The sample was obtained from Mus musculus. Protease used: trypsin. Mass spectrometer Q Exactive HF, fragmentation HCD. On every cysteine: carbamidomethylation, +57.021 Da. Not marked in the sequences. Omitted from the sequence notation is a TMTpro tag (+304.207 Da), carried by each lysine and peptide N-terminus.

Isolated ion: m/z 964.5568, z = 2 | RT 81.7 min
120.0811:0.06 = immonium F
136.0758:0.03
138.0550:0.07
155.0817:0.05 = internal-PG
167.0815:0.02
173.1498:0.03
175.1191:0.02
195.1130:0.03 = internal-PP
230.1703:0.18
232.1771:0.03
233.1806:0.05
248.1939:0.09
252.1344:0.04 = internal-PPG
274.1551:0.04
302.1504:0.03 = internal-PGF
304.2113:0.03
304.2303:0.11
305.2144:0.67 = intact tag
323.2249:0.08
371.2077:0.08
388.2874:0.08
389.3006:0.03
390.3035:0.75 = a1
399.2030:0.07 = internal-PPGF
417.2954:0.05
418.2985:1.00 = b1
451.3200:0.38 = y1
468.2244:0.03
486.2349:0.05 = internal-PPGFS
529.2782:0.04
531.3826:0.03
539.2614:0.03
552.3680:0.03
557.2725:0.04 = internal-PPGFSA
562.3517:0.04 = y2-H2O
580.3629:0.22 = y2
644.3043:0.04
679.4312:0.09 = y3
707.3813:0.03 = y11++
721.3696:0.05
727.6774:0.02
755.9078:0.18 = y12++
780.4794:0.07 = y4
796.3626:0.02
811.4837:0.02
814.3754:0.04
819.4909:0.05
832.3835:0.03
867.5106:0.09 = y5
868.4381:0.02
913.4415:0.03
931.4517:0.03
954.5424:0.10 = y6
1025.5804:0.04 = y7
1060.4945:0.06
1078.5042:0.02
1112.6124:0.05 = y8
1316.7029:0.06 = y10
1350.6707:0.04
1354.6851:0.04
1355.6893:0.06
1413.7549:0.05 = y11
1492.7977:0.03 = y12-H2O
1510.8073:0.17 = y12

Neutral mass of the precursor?
The value is 1927.099 Da, the product of (m/z − 1.00728) and 2.

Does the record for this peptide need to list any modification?
No modifications to list.

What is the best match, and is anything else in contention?
LPPGFSASSTVEK [confident, 99%]

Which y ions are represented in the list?
y1, y2, y3, y4, y5, y6, y7, y8, y10, y11 and y12.

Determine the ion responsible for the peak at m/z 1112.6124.
The peak at m/z 1112.6124 belongs to y8, i.e. the last 8 residues (SASSTVEK), charge 1+.